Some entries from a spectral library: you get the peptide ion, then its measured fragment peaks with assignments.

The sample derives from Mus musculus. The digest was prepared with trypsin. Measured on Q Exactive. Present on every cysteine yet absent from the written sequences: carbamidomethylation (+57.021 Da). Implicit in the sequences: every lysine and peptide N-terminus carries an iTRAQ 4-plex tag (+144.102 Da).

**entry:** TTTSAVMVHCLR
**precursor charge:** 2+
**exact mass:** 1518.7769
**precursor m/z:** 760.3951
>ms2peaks
1) [110.071] 43.6 immonium H
2) [120.081] 7.8
3) [145.108] 35.5 cleaved tag
4) [175.119] 33.3 y1
5) [218.161] 44.9 a1
6) [237.134] 7.1 internal VH
7) [246.127] 9.1 internal CL-CO
8) [246.156] 36.4 b1
9) [273.168] 12.5
10) [274.121] 6.8 internal CL
11) [288.203] 11.4 y2
12) [291.214] 26.5
13) [298.096] 26.3 internal HC
14) [347.204] 10.3 b2
15) [348.236] 9.4
16) [368.175] 9.4 internal MVH
17) [386.215] 11.7
18) [393.170] 6.8
19) [397.165] 9.7 internal VHC
20) [404.227] 7.8
21) [404.299] 6.5
22) [411.181] 7.3 internal HCL
23) [420.257] 9.1 a3
24) [430.242] 15.3 b3-H2O
25) [431.207] 15.0 y3-NH3
26) [448.234] 14.1 y3
27) [449.284] 18.5
28) [473.248] 9.3
29) [491.259] 7.2
30) [499.262] 14.1
31) [507.289] 10.4 a4
32) [517.273] 22.7 b4-H2O
33) [525.261] 10.8
34) [535.284] 16.6 b4
35) [536.225] 12.6
36) [568.266] 34.0 y4-NH3
37) [585.293] 34.0 y4
38) [588.311] 32.2 b5-H2O
39) [606.322] 33.7 b5
40) [607.296] 6.4
41) [635.293] 14.3
42) [665.359] 8.9
43) [667.333] 9.0 y5-NH3
44) [684.362] 22.9 y5
45) [705.390] 38.3 b6
46) [727.374] 6.7
47) [743.378] 6.4
48) [764.337] 21.2
49) [798.375] 9.9 y6-NH3
50) [815.402] 52.8 y6
51) [828.421] 12.2
52) [836.431] 18.2 b7
53) [899.460] 9.5
54) [914.470] 40.7 y7
55) [935.501] 8.3 b8
56) [985.507] 42.5 y8
57) [1072.539] 59.2
58) [1173.585] 45.4 y10
59) [1230.611] 9.1
60) [1257.615] 6.5 y11-NH3
61) [1274.633] 64.8 y11
62) [1331.656] 18.9
63) [1357.667] 11.3
64) [1375.680] 100.0
Reliability: 0.99

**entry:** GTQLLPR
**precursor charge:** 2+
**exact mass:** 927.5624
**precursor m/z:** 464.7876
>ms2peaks
1) [102.055] 12.2
2) [110.071] 36.4
3) [120.081] 9.4
4) [133.043] 8.1
5) [136.076] 11.9
6) [145.108] 43.5 cleaved tag
7) [156.054] 18.9
8) [158.092] 20.0 y1-NH3
9) [163.118] 8.7
10) [169.133] 22.9
11) [174.135] 9.2 a1
12) [175.119] 56.3 y1
13) [194.637] 11.0
14) [197.128] 7.6
15) [202.130] 20.2 b1
16) [210.025] 21.0
17) [228.183] 7.4
18) [232.640] 8.6
19) [244.177] 9.0
20) [246.156] 8.3
21) [255.145] 30.4 y2-NH3
22) [256.139] 13.0
23) [258.193] 12.7
24) [259.152] 8.6
25) [261.123] 14.9
26) [262.127] 22.1
27) [272.172] 16.3 y2
28) [273.204] 18.6
29) [287.135] 7.0
30) [291.215] 100.0
31) [298.176] 7.0
32) [301.199] 23.9
33) [302.120] 33.3
34) [330.700] 20.1
35) [333.188] 15.0
36) [343.015] 11.0
37) [355.209] 7.5
38) [361.026] 8.8
39) [371.278] 7.5
40) [378.246] 13.4
41) [388.194] 17.0
42) [388.267] 46.2
43) [390.283] 25.1
44) [392.262] 10.8
45) [400.218] 8.2
46) [431.237] 34.0 b3
47) [436.268] 8.8
48) [448.213] 11.0
49) [455.784] 6.8 prec-H2O^2
50) [459.305] 10.2
51) [483.308] 7.2
52) [485.248] 11.6
53) [486.304] 17.2
54) [492.267] 66.5
55) [498.342] 6.8 y4
56) [503.368] 6.7
57) [505.346] 7.4
58) [516.328] 8.0 a4
59) [544.321] 29.8 b4
60) [588.383] 6.8
61) [685.421] 10.4
62) [705.464] 7.1
63) [727.448] 10.2 y6
64) [784.467] 63.2
Reliability: 0.99

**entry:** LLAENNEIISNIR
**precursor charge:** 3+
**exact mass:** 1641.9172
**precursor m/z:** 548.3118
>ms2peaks
1) [102.055] 17.1 immonium E
2) [110.071] 11.9
3) [120.081] 23.9
4) [133.043] 4.2
5) [136.076] 23.1
6) [145.109] 18.2 cleaved tag
7) [158.092] 9.1 y1-NH3
8) [159.092] 4.8
9) [163.120] 5.3
10) [175.119] 38.6 y1
11) [189.135] 7.7
12) [200.139] 4.6
13) [202.083] 4.5 internal SN
14) [226.082] 5.5 internal EN-H2O
15) [244.093] 6.1 internal EN
16) [258.193] 12.6 b1
17) [260.136] 4.2
18) [266.670] 23.4
19) [271.176] 12.3 y2-NH3
20) [288.203] 6.2 y2
21) [291.214] 45.3
22) [315.167] 7.0 internal ISN
23) [323.098] 6.3
24) [323.211] 11.6
25) [362.251] 4.3
26) [371.277] 18.4 b2
27) [384.190] 4.6
28) [385.220] 4.4 y3-NH3
29) [390.211] 4.4
30) [390.747] 19.0
31) [400.224] 4.8
32) [402.245] 12.5 y3
33) [404.298] 14.2
34) [404.744] 13.8
35) [407.120] 4.4
36) [432.229] 4.6
37) [442.315] 38.2 b3
38) [444.258] 9.2
39) [444.294] 6.1
40) [456.233] 5.0
41) [472.253] 4.7 y4-NH3
42) [489.278] 54.8 y4
43) [497.776] 17.3
44) [517.309] 5.1
45) [519.253] 5.5
46) [530.308] 6.9
47) [531.290] 11.9
48) [532.335] 5.9
49) [543.362] 11.6 a4
50) [557.343] 12.7
51) [558.302] 7.4
52) [571.357] 30.2 b4
53) [584.350] 5.6 y5-H2O
54) [602.362] 100.0 y5
55) [644.313] 13.9
56) [648.292] 8.0
57) [685.401] 28.7 b5
58) [703.395] 4.3
59) [715.446] 53.3 y6
60) [782.420] 6.2 b6-NH3
61) [799.445] 19.6 b6
62) [844.489] 7.1 y7
63) [911.466] 9.7 b7-NH3
64) [928.486] 25.5 b7
Reliability: 0.99

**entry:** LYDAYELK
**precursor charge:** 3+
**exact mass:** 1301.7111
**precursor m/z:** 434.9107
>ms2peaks
1) [102.055] 10.2 immonium E
2) [119.049] 5.5
3) [120.081] 1.3
4) [136.076] 100.0 immonium Y
5) [145.108] 16.2 cleaved tag
6) [147.044] 1.2
7) [161.104] 3.0
8) [175.119] 2.8
9) [197.128] 7.0
10) [202.653] 1.5 y2^2
11) [215.139] 2.5
12) [228.182] 1.9
13) [230.198] 7.1 a1
14) [246.193] 4.5
15) [258.193] 14.9 b1
16) [265.118] 2.5 internal YE-CO
17) [274.189] 1.2 y1-NH3
18) [274.225] 4.7
19) [289.210] 2.1
20) [290.212] 2.2
21) [291.215] 74.5 y1
22) [293.113] 1.9 internal YE
23) [301.199] 2.0
24) [393.261] 1.3 a2
25) [402.295] 1.8
26) [403.297] 1.9
27) [404.299] 53.3 y2
28) [421.257] 6.5 b2
29) [438.283] 3.8
30) [464.299] 1.6
31) [513.326] 1.0
32) [515.331] 23.9 y3-H2O
33) [533.342] 15.5 y3
34) [534.280] 3.9
35) [535.282] 4.5
36) [536.284] 95.1 b3
37) [579.328] 3.1 a4
38) [605.316] 1.4
39) [606.320] 1.7
40) [607.321] 37.9 b4
41) [678.401] 1.9 y4-H2O
42) [696.404] 1.5 y4
43) [742.391] 3.3 a5
44) [770.386] 3.2 b5
45) [899.428] 1.1 b6
Reliability: 0.99

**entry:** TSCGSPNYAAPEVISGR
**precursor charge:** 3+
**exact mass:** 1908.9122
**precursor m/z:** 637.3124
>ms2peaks
1) [110.071] 10.4
2) [120.080] 7.1
3) [136.076] 46.3 immonium Y
4) [145.108] 56.4 cleaved tag
5) [149.613] 6.9
6) [149.635] 12.4
7) [158.092] 7.1 y1-NH3
8) [175.119] 23.5 y1
9) [212.103] 15.2
10) [227.103] 16.8
11) [228.182] 8.3
12) [230.198] 21.3
13) [258.193] 39.1
14) [260.136] 7.6
15) [291.215] 74.0
16) [326.171] 11.5 internal PEV
17) [357.262] 19.7
18) [379.214] 12.6 y7^2
19) [386.263] 10.7
20) [388.268] 100.0
21) [404.300] 10.5
22) [418.139] 7.0
23) [420.258] 11.2
24) [432.257] 10.0 y4
25) [457.324] 8.2
26) [485.321] 47.3
27) [491.295] 22.3
28) [501.353] 17.9
29) [506.220] 15.1
30) [517.210] 8.9
31) [531.324] 23.7 y5
32) [546.284] 7.7
33) [550.241] 10.9 b4
34) [563.414] 10.4
35) [598.404] 10.7
36) [604.827] 35.5
37) [609.277] 10.3
38) [616.027] 28.6
39) [619.264] 23.9 b5-H2O
40) [628.877] 8.6
41) [647.332] 6.9
42) [652.886] 8.9
43) [660.368] 11.9 y6
44) [675.324] 32.3
45) [676.375] 50.9
46) [676.498] 8.4
47) [704.408] 7.6
48) [754.459] 9.4
49) [755.457] 12.4
50) [757.421] 78.7 y7
51) [774.393] 34.2
52) [789.459] 31.9
53) [828.457] 17.0 y8
54) [848.370] 51.5 b7
55) [851.485] 9.4
56) [887.479] 11.1
57) [899.497] 16.3 y9
58) [900.495] 21.4
59) [917.519] 20.0
60) [1016.591] 25.9
61) [1017.569] 13.4
62) [1128.602] 8.3
63) [1129.684] 25.6
64) [1130.662] 17.8
Reliability: 0.99

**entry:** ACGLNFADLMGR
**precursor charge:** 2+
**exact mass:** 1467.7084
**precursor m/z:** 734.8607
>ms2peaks
1) [110.071] 22.3
2) [120.081] 24.9 immonium F
3) [133.043] 6.7 immonium C(cam)
4) [136.076] 19.9
5) [145.108] 45.3 cleaved tag
6) [158.093] 13.0 y1-NH3
7) [175.119] 37.1 y1
8) [188.151] 25.0 a1
9) [212.103] 9.0
10) [215.114] 12.2 y2-NH3
11) [216.146] 23.7 b1
12) [232.140] 11.2 y2
13) [265.646] 9.2
14) [291.215] 48.3
15) [294.157] 13.9
16) [308.173] 15.1
17) [321.156] 7.2
18) [326.171] 7.8
19) [334.140] 8.5 internal FAD
20) [346.155] 10.7 y3-NH3
21) [348.183] 11.2 a2
22) [353.693] 16.9
23) [363.181] 9.3 y3
24) [367.691] 6.5
25) [376.177] 16.1 b2
26) [376.204] 8.4
27) [378.247] 20.3
28) [404.299] 8.8
29) [417.723] 6.8
30) [421.257] 7.6
31) [431.720] 22.1
32) [433.199] 39.5 b3
33) [448.183] 8.5 internal NFAD
34) [451.246] 27.9
35) [466.231] 6.3
36) [476.265] 100.0 y4
37) [480.228] 6.4
38) [488.742] 23.7
39) [496.251] 6.6
40) [504.295] 7.7
41) [518.289] 20.8 a4
42) [530.285] 6.9
43) [546.283] 21.6 b4
44) [587.308] 12.6
45) [591.291] 11.8 y5
46) [637.327] 11.0
47) [660.327] 35.2 b5
48) [662.330] 15.0 y6
49) [666.358] 13.2
50) [706.381] 8.3
51) [807.396] 13.3 b6
52) [809.398] 17.4 y7
53) [829.421] 9.0
54) [900.458] 21.6
55) [906.415] 10.2 y8-NH3
56) [923.441] 26.2 y8
57) [976.480] 7.0
58) [993.456] 22.5 b8
59) [1015.485] 16.0
60) [1036.525] 10.0 y9
61) [1093.547] 25.4 y10
62) [1114.553] 8.7
63) [1253.577] 35.2 y11
64) [1324.614] 59.3
Reliability: 0.99